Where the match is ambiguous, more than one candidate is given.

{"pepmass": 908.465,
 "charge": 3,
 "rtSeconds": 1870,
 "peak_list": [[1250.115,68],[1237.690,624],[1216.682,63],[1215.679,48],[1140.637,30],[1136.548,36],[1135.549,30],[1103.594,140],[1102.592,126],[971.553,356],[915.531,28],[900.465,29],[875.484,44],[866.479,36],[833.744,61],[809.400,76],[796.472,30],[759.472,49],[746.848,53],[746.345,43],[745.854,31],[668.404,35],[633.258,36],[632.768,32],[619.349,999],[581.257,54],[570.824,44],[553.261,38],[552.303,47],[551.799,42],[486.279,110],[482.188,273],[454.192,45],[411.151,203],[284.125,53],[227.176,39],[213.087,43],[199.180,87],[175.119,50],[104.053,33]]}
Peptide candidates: {"LLPDHAVEMETNGTIMPDTELLKR": "probable, 90%"}
Modifications: none | Source protein: 7-carboxy-7-deazaguanine synthase (queE, B2UQ09) | Protein positions: 95-118 | Protein's organism: Akkermansia muciniphila | Observed mass: 2722.373 Da | Residues the ladder does not order: P3-E10, T11-T14, P17-D18, T19-K23
What each peak is: 175.119 = y1; 759.472 = y6; 971.553 = y8; 486.279 = y8++; 1102.592 = y9; 551.799 = y9++; 1215.679 = y10; 227.176 = b2; 1135.549 = b10; 745.854 = b14-H2O++; 746.345 = b14-NH3++; 199.180 = a2; 104.053 = M immonium; 552.303 = y9++ isotope; 746.848 = b14-NH3++ isotope; 1103.594 = y9 isotope; 1136.548 = b10 isotope; 1216.682 = y10 isotope

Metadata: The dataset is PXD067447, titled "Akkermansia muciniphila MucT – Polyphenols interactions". The sample originates from Akkermansia muciniphila ATCC BAA-835. Sample details: strain: MucT (ATCC BAA-835); material: cells; medium: basal medium; treatment: vehicle control; time: 12 h. Cleaved with trypsin. For these measurements the instrument was Orbitrap Exploris 480 and fragmentation was done by HCD.